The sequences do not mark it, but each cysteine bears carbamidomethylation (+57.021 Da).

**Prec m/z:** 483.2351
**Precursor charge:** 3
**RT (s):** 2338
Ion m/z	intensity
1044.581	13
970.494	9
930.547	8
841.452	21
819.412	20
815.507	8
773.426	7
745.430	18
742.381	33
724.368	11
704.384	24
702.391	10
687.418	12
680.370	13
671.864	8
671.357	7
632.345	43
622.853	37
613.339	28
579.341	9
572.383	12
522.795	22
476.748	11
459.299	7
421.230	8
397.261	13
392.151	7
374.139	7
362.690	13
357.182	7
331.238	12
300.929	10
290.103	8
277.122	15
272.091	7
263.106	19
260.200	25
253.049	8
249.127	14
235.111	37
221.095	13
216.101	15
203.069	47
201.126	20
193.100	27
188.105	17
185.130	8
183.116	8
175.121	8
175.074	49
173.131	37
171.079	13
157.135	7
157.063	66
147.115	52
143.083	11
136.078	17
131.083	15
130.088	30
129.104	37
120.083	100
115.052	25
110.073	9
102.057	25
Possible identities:
1) NTDFEVETDHLK - 99%
Monoisotopic mass: 1446.6627 Da; Error: +14.3 ppm; Matched intensity: 38%; Backbone bonds with an ion: 8 of 11; Taxon: Carnobacterium divergens
Annotation:
| m/z | ion |
|---|---|
| 147.115 | y1+ |
| 260.200 | y2+ |
| 397.261 | y3+ |
| 613.339 | y5+ |
| 742.381 | y6+ |
| 841.452 | y7+ |
| 421.230 | y7++ |
| 970.494 | y8+ |
| 216.101 | b2+ |
| 129.104 | y1-H2O+ |
| 130.088 | y1-NH3+ |
| 724.368 | y6-H2O+ |
| 362.690 | y6-H2O++ |
| 476.748 | y8-H2O++ |
| 188.105 | a2+ |
| 374.139 | internal-DFE-H2O |
| 392.151 | internal-DFE |
| 102.057 | Imm-E |
| 110.073 | Imm-H |
| 120.083 | Imm-F |
Probably co-isolated: SDSLNDKDLQALK/3 at m/z 482.93, with b2+ 203.069, b3+ 290.103, y3+ 331.238, y4+ 459.299, y5+ 572.383, y7+ 815.507, y9+ 1044.581

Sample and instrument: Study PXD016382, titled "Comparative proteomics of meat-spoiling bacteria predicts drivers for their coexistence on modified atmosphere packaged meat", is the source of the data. Recorded for this sample: material: bacterial cells; medium: meat simulation medium; time: exponential growth phase. Proteins were digested with trypsin. Fragmentation by HCD; spectra measured on Q Exactive HF-X.